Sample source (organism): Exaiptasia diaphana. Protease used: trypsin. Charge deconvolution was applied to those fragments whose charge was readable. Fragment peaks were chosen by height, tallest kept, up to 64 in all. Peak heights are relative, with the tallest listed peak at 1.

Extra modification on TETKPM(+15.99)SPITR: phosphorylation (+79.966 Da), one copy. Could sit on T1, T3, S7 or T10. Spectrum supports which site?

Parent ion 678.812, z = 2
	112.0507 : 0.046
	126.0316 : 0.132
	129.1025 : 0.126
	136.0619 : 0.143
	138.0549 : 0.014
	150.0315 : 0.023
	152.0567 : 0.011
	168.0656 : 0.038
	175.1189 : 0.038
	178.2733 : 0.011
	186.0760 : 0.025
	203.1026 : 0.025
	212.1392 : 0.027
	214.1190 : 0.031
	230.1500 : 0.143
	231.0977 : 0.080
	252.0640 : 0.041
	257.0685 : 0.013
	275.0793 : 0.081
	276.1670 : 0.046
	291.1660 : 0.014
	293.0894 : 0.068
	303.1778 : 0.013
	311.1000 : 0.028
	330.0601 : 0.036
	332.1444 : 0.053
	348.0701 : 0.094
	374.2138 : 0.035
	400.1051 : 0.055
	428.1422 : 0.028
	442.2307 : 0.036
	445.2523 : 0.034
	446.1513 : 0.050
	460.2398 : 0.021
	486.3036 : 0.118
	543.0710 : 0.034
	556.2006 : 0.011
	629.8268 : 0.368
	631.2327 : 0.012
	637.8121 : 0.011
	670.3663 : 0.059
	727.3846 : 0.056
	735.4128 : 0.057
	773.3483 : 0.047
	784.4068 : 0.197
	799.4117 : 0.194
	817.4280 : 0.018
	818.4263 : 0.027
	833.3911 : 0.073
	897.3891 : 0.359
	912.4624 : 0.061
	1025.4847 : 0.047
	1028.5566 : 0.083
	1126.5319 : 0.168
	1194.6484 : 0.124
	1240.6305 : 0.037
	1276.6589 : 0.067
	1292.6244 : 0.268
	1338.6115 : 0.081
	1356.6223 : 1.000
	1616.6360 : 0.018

Checked against y2 at 276.1670 and y4 at 486.3036: S7 fits, no fit for T10. For b3 at 332.1444, y7 at 897.3891 and y8 at 1025.4847, S7 gives a match and placement on T3 gives none. S7 fits b2 at 231.0977, y7 at 897.3891 and y9 at 1126.5319; the alternative, T1, fails to. It sits on S7: TETKPM(+15.99)S(+79.97)PITR.

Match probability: 0.98
Peak assignments: 175.1189 = y1, 203.1026 = a2, 231.0977 = b2, 276.1670 = y2, 332.1444 = b3, 442.2307 = b4-H2O, 460.2398 = b4, 486.3036 = y4, 629.8268 = p-H3PO4²⁺, 773.3483 = b7-H3PO4, 799.4117 = y7-H3PO4, 833.3911 = y7-CH4SO, 897.3891 = y7, 1025.4847 = y8, 1028.5566 = y9-H3PO4, 1126.5319 = y9, 1356.6223 = p